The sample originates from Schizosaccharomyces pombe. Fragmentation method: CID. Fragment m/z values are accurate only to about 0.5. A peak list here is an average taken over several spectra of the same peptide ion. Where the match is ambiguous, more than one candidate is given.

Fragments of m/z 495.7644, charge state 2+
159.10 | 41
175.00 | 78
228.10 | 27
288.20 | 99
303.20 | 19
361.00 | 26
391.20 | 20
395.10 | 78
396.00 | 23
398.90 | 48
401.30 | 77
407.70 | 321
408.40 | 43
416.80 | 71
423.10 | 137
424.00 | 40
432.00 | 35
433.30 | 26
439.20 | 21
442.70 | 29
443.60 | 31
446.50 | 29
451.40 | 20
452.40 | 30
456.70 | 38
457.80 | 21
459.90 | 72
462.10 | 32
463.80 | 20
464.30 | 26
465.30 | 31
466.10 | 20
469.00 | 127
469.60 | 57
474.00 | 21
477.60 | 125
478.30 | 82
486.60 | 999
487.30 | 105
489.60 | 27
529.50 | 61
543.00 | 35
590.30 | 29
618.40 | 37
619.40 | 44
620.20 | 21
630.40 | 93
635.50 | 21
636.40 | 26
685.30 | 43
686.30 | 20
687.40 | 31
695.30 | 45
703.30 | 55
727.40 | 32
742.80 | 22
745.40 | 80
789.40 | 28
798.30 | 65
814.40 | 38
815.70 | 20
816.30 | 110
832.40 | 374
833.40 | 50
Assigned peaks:
ion	m/z
y2+	288.20
y3+	401.30
y5+	630.40
y6+	745.40
y7+	832.40
b2+	159.10
b5+	462.10
b6+	590.30
b7+	703.30
b8+	816.30
y6-H2O+	727.40
y7-H2O+	814.40
y7-H2O++	407.70
b3-H2O+	228.10
b7-H2O+	685.30
b8-H2O+	798.30
prec-H2O++	486.60
y7+ isotope	833.40
Proposed peptides:
1. SASDTQLIR: almost certain
Calculated mass: 989.5142 Da; Bond coverage: 7 of 8; Protein match: T-complex protein 1 subunit zeta (cct6, O94515); Stretches of unproven order: S1-A2